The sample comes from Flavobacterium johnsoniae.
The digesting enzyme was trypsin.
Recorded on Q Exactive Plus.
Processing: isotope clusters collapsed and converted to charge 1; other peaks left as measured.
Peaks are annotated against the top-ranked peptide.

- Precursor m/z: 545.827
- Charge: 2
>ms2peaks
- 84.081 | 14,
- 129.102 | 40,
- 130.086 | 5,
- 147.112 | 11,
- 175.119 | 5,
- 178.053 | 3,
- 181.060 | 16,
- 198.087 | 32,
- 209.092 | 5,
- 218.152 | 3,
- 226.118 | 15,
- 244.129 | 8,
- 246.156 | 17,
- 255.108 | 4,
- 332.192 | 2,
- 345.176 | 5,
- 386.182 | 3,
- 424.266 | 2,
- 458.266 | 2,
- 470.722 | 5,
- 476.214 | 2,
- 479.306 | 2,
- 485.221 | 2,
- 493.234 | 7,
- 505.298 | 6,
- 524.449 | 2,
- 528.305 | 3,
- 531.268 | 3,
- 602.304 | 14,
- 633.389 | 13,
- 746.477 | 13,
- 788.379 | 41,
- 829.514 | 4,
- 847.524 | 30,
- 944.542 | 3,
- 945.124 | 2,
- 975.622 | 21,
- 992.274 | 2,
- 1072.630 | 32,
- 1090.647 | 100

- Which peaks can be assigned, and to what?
  m/z 84.08: imm K-NH3
m/z 129.10: y1-H2O
m/z 130.09: y1-NH3
m/z 147.11: y1
m/z 218.15: y2
m/z 226.12: b2-H2O
m/z 244.13: b2
m/z 345.18: b3
m/z 424.27: y8^2+
m/z 479.31: y9-H2O^2+
m/z 505.30: y5
m/z 633.39: y6
m/z 746.48: y7
m/z 829.51: y8-H2O
m/z 847.52: y8
m/z 944.54: b9
m/z 975.62: y9
m/z 1090.65: precursor

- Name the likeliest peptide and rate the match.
  DKTIKVTSAK (confidence 0.99)

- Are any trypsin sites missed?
  2, after K2 and K5.